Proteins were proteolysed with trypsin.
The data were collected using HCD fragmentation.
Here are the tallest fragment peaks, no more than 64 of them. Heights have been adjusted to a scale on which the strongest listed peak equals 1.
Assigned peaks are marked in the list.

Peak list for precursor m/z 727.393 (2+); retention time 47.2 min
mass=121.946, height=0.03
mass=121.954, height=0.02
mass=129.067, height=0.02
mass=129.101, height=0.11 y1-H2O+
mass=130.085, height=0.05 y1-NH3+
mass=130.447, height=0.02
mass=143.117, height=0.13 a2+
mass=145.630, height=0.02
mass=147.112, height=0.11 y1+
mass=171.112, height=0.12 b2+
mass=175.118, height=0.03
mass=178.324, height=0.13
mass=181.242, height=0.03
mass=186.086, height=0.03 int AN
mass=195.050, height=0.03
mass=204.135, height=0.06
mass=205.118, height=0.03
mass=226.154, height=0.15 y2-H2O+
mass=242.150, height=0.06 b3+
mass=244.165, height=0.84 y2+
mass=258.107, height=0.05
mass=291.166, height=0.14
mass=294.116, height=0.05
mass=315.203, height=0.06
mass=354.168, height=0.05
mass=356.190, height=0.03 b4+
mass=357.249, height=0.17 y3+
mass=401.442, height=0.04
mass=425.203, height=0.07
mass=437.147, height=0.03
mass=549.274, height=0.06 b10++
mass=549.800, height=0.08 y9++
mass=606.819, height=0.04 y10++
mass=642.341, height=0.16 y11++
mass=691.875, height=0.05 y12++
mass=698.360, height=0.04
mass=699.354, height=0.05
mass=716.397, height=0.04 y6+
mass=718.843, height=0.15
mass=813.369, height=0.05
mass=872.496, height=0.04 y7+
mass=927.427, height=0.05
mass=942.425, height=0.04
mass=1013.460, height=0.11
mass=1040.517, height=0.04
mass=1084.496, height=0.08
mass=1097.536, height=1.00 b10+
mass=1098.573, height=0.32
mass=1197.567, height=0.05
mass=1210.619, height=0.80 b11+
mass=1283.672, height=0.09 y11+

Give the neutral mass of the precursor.
1452.771 Da, where the mass equals 2 times (m/z − 1.00728).

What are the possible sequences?
AVANPERPFDIPK
Probability correct: 99%

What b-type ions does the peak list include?
b2, b3, b4, b10 and b11.

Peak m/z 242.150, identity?
m/z 242.150 represents b3+, namely the first 3 residues (AVA), charge 1+.

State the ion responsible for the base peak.
The peak at m/z 1097.536 belongs to b10+, i.e. the first 10 residues (AVANPERPFD), charge 1+.

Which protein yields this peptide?
malate dehydrogenase (FGENESH: predicted gene_15.109, A0A0K3CQJ5, Rhodotorula toruloides), residues 1839 to 1851 (other genes whose proteins hold it: 1).